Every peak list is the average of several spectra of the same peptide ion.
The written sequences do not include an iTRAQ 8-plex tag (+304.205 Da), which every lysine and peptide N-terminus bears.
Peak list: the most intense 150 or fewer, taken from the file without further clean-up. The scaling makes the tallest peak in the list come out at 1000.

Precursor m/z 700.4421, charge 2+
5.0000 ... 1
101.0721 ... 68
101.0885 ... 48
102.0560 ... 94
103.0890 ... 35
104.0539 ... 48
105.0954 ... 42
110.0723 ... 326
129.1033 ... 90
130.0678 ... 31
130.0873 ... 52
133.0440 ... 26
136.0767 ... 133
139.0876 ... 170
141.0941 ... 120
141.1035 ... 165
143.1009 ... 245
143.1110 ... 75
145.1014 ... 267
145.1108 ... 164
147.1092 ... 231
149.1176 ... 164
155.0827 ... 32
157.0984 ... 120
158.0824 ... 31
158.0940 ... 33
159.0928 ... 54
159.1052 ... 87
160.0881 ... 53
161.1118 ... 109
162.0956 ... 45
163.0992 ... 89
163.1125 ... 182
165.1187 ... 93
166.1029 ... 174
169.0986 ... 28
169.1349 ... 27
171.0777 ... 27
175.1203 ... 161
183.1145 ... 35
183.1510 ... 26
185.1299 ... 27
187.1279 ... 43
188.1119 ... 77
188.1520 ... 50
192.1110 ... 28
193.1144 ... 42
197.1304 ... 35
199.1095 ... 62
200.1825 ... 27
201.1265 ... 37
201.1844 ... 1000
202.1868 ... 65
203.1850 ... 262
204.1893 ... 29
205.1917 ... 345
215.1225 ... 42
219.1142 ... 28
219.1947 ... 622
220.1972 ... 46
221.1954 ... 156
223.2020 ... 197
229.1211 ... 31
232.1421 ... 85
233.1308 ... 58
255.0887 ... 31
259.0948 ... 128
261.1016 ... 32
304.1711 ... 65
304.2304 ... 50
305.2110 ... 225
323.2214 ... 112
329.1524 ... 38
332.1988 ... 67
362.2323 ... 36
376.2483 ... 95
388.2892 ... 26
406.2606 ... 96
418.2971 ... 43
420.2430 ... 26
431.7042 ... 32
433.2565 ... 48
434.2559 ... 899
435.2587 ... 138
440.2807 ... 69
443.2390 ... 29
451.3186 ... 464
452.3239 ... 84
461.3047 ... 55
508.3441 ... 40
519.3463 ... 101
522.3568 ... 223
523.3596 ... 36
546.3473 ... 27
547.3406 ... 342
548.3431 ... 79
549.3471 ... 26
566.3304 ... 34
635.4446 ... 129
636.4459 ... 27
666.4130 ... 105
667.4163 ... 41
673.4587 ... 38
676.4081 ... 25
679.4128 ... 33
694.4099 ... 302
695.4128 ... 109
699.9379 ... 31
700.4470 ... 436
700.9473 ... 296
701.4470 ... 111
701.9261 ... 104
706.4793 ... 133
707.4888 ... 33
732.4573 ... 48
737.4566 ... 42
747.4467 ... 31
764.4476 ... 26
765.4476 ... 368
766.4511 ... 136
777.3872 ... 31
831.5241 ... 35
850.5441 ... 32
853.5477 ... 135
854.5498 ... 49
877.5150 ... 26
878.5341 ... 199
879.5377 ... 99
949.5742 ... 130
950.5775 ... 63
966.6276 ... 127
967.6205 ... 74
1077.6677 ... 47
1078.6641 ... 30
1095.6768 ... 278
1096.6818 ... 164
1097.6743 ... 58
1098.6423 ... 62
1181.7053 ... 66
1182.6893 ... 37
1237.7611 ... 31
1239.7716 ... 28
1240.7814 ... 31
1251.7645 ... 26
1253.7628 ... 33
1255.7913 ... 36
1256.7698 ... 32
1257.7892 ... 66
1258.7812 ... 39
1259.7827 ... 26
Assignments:
imm(E): 102.0560
tag ion: 305.2110
internal LFA: 332.1988
a_1: 406.2606
b_1: 434.2559
b_1 isotope: 435.2587
y_1: 451.3186
y_1 isotope: 452.3239
a_2: 519.3463
y_2: 522.3568
y_2 isotope: 523.3596
b_2: 547.3406
b_2 isotope: 548.3431
b_2 2nd isotope: 549.3471
y_3: 635.4446
y_3 isotope: 636.4459
a_3: 666.4130
a_3 isotope: 667.4163
b_3: 694.4099
b_3 isotope: 695.4128
p^2+: 700.4470
p^2+ isotope: 700.9473
p^2+ 2nd isotope: 701.4470
y_4: 706.4793
y_4 isotope: 707.4888
a_4: 737.4566
b_4: 765.4476
b_4 isotope: 766.4511
a_5: 850.5441
y_5: 853.5477
y_5 isotope: 854.5498
b_5: 878.5341
b_5 isotope: 879.5377
b_6: 949.5742
b_6 isotope: 950.5775
y_6: 966.6276
y_6 isotope: 967.6205
Peptide: ELFALAK
Confidence in the match: high, 99%
Competing matches: none
PTMs: only the fixed ones
Elemental formula: C52[13C]14H110N14[15N]2O16
Theoretical neutral mass: 1398.8696 Da
Protein: Uncharacterized oxidoreductase YhhX (yhhX, P46853)
Taxon: Escherichia coli
Residues the ladder does not order: none

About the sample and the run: This one is from Escherichia coli. Precursors were fragmented using HCD.